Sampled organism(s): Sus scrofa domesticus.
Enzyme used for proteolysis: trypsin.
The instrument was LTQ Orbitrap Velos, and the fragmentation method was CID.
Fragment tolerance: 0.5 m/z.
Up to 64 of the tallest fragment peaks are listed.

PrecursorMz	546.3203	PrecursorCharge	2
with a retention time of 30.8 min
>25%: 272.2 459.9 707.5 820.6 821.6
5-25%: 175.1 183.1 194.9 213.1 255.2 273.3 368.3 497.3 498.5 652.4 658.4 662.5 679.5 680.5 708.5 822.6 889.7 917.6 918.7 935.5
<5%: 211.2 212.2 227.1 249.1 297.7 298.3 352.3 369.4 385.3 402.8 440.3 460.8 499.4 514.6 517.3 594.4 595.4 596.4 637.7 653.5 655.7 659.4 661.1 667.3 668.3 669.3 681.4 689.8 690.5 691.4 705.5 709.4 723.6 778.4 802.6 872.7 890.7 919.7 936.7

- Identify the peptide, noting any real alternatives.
  RDPAGPLPLR
Estimated confidence: 0.99
Other candidates: nothing close

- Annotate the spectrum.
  {"y1 +R": 175.1, "y3 +PL": 385.3, "y5 +PL": 595.4, "y6 +G": 652.4, "y7 +A": 723.6, "y8 +P": 820.6, "y9 +D": 935.5, "b2 +RD": 272.2, "b4 +PA": 440.3, "b5 +G": 497.3, "b6 +P": 594.4, "b7 +L": 707.5, "b9 +PL": 917.6, "y3-NH3": 368.3, "y8-H2O": 802.6, "b2-NH3": 255.2, "b3-NH3": 352.3, "b7-NH3": 690.5, "a7": 679.5, "y3-NH3 isotope": 369.4, "y6 isotope": 653.5, "b7 isotope": 708.5, "y8 isotope": 821.6, "y9 isotope": 936.7}

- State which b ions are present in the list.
  b2, b4, b5, b6, b7 and b9.

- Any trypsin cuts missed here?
  The count is 1, after R1.

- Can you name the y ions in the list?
  y1, y3, y5, y6, y7, y8 and y9.